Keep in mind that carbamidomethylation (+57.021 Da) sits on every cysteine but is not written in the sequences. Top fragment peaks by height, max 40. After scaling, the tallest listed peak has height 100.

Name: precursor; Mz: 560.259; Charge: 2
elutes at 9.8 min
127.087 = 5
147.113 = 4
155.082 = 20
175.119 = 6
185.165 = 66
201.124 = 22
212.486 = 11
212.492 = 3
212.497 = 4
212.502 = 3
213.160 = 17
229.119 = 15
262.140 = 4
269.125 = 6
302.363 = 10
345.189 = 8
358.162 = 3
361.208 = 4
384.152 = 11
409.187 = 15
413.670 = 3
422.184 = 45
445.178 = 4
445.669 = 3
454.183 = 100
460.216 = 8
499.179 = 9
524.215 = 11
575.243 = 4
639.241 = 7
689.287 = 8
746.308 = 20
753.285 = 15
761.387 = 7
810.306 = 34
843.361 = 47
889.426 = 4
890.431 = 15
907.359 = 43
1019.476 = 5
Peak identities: 127.087 [internal PG-CO] | 155.082 [internal PG] | 175.119 [y(1)] | 185.165 [a(2)] | 213.160 [b(2)] | 269.125 [internal PGN] | 345.189 [y(3)-CH4SO] | 384.152 [internal PGND] | 409.187 [y(3)] | 422.184 [y(8)-CH4SO++] | 445.178 [y(8)-H2O++] | 445.669 [y(8)-NH3++] | 454.183 [y(8)++] | 460.216 [y(4)-CH4SO] | 499.179 [internal PGNDD] | 524.215 [y(4)] | 575.243 [y(5)-CH4SO] | 639.241 [y(5)] | 689.287 [y(6)-CH4SO] | 746.308 [y(7)-CH4SO] | 753.285 [y(6)] | 810.306 [y(7)] | 843.361 [y(8)-CH4SO] | 907.359 [y(8)]
ID: VIPGNDDSM(+15.99)R [0.99]
Matched intensity: 81%
Backbone bonds with an ion: 7 of 9
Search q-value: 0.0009
Protein's organism: Legionella pneumophila
Residues whose order the peaks leave open: V1-I2, S8-M9

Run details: Species of origin: Legionella pneumophila. Enzyme: trypsin. Fragmentation: HCD; instrument: Q Exactive.